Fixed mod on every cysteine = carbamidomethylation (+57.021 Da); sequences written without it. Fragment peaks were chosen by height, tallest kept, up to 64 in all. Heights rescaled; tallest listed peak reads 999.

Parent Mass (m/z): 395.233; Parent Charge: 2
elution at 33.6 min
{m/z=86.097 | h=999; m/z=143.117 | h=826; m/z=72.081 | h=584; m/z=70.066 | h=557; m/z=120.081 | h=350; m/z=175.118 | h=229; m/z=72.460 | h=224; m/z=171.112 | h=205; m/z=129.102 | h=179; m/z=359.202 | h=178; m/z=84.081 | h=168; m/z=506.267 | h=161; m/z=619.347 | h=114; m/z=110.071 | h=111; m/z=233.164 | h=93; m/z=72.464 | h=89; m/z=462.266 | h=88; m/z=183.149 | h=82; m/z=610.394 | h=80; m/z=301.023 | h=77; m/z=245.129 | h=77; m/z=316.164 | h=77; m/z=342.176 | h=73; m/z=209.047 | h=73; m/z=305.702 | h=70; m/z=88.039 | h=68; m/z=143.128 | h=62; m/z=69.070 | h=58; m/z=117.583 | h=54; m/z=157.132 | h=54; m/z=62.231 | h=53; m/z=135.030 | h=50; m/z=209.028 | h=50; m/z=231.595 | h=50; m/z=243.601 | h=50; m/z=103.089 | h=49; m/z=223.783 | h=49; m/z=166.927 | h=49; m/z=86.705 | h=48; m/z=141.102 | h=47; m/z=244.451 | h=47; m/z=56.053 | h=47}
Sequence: AVLFPSR - 95%
Modifications: none
Monoisotopic mass: 788.4545 Da
Intensity explained: 65%
Protein match: Leucyl/phenylalanyl-tRNA--protein transferase (aat, A0A0K2GJD6)
Location: 61-67
Species: Nitrospira moscoviensis
Measured neutral mass: 788.451 Da
Ion assignments:
ion	m/z
Imm-L/I	86.097
a2	143.117
Imm-V	72.081
Imm-P	70.066
Imm-F	120.081
y1	175.118
b2	171.112
y3	359.202
y4	506.267
y5	619.347
y4-NH3^2	245.129
y3-NH3	342.176

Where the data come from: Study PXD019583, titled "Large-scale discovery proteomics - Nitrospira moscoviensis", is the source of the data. Sample source (organism): Nitrospira moscoviensis. Conditions of this sample: run type: fraction series; strain: M-1; genome: NZ_CP011801.1; material: cells; medium: NOB mineral salts medium with nitrite; setting: membrane bioreactor, steady state; extract: soluble protein fraction, high pH reversed-phase fractionated; fraction: high pH fraction 6. Protein cleavage by trypsin. These spectra were measured on Q Exactive.